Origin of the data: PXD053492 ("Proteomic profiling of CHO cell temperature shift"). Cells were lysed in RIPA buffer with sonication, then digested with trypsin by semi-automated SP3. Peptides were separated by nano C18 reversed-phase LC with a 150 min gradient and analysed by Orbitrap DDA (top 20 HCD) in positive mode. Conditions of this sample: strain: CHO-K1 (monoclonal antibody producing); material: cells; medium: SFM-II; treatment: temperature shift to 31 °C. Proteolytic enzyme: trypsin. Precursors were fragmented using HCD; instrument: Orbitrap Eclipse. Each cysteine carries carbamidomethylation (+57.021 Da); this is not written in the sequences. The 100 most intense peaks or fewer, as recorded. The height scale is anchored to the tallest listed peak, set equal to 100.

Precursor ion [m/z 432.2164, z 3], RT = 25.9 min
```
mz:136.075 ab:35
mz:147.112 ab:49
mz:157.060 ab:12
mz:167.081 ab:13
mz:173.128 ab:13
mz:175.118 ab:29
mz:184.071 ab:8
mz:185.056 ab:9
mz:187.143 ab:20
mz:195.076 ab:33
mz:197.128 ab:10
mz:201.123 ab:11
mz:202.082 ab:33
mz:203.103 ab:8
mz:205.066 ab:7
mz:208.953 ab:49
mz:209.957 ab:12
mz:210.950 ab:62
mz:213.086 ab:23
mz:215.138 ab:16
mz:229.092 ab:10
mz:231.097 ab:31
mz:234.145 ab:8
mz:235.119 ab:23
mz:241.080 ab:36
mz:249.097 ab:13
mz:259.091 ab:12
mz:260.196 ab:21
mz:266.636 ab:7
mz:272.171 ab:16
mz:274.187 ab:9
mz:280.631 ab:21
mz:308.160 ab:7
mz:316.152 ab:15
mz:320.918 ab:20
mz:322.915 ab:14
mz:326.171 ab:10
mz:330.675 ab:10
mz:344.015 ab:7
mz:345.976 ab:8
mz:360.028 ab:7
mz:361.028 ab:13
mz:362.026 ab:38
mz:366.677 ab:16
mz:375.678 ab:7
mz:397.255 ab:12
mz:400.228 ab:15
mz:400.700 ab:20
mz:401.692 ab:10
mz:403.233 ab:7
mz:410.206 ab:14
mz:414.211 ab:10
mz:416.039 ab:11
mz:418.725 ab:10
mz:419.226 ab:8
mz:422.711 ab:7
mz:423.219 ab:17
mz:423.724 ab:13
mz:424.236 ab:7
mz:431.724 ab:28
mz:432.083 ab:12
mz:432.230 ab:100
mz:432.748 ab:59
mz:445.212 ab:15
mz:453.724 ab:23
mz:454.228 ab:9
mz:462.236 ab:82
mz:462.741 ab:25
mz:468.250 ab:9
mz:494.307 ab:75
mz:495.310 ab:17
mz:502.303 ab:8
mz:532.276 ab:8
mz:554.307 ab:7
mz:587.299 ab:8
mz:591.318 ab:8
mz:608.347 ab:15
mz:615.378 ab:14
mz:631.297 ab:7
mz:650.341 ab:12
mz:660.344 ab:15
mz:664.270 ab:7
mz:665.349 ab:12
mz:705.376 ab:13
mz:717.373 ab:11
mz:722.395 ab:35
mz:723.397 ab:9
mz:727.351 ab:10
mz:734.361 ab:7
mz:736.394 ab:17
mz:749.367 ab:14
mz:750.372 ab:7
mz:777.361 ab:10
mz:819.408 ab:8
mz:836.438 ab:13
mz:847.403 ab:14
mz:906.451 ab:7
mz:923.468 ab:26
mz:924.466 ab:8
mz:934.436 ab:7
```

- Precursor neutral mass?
  Neutral mass: 1293.627 Da; formula: (m/z − 1.00728) × 3.

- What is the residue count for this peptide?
  11 amino acid residues.

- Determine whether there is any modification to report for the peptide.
  Negative.

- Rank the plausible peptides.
  EEISNNNPHLK
Posterior probability: 99%
Other possibilities: none

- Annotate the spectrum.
  147.112 = y1, 231.097 = a2, 241.080 = b2-H2O, 259.091 = b2, 260.196 = y2, 397.255 = y3, 410.206 = y7-NH3^2, 418.725 = y7^2, 419.226 = y7^2 iso1, 453.724 = y8-NH3^2, 454.228 = y8-NH3^2 iso1, 462.236 = y8^2, 462.741 = y8^2 iso1, 494.307 = y4, 495.310 = y4 iso1, 591.318 = y5-NH3, 608.347 = y5, 722.395 = y6, 723.397 = y6 iso1, 819.408 = y7-NH3, 836.438 = y7, 906.451 = y8-NH3, 923.468 = y8, 924.466 = y8 iso1

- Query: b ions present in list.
  b2.